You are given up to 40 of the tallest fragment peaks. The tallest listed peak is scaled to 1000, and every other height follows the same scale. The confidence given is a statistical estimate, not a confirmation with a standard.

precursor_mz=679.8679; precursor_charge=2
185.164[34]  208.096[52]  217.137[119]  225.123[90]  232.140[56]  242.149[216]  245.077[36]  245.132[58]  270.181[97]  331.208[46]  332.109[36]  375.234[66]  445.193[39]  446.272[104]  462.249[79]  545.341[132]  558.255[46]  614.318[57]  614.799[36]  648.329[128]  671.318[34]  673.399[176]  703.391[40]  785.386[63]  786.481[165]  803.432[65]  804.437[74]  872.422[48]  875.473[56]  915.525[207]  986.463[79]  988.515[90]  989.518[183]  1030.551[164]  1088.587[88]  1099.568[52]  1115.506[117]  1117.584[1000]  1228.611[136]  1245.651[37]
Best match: LQSDELQVASIR (secure, 99%)
Mods: none
Molecular formula: C57H99N17O21
Calculated mass: 1357.7201 Da
Mass error: +0.8 ppm
Explained intensity: 62%
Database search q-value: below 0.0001
Observed mass: 1357.721 Da
Residues the ladder does not order: S10-R12
Annotated peaks:
185.164[34](?)  208.096[52](?)  217.137[119](?)  225.123[90](b2-17)  232.140[56](?)  242.149[216](b2)  245.077[36](internal DE)  245.132[58](?)  270.181[97](?)  331.208[46](?)  332.109[36](internal SDE)  375.234[66](y3)  445.193[39](internal SDEL)  446.272[104](y4)  462.249[79](?)  545.341[132](y5)  558.255[46](?)  614.318[57](y11-18^2)  614.799[36](?)  648.329[128](?)  671.318[34](?)  673.399[176](y6)  703.391[40](?)  785.386[63](?)  786.481[165](y7)  803.432[65](?)  804.437[74](?)  872.422[48](?)  875.473[56](?)  915.525[207](y8)  986.463[79](?)  988.515[90](?)  989.518[183](?)  1030.551[164](y9)  1088.587[88](?)  1099.568[52](y10-18)  1115.506[117](?)  1117.584[1000](y10)  1228.611[136](y11-17)  1245.651[37](y11)
Looks chimeric with: MLENSHWMVGR, charge 2, m/z 680.32; its peaks: y2 232.140, b2 245.132, y3 331.208, y4 462.249, y5 648.329, y6 785.386, y7 872.422, y8 986.463, y9 1115.506

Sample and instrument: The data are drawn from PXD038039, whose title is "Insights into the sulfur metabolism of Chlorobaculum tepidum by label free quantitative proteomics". The sample is from Chlorobaculum tepidum TLS. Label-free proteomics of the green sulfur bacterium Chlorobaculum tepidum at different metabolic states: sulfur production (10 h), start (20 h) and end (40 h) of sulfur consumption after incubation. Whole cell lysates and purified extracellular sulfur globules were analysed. Sample conditions: material: whole cell lysate; time: 40 hours post incubation. The sample was digested using trypsin. Spectra were acquired by HCD fragmentation.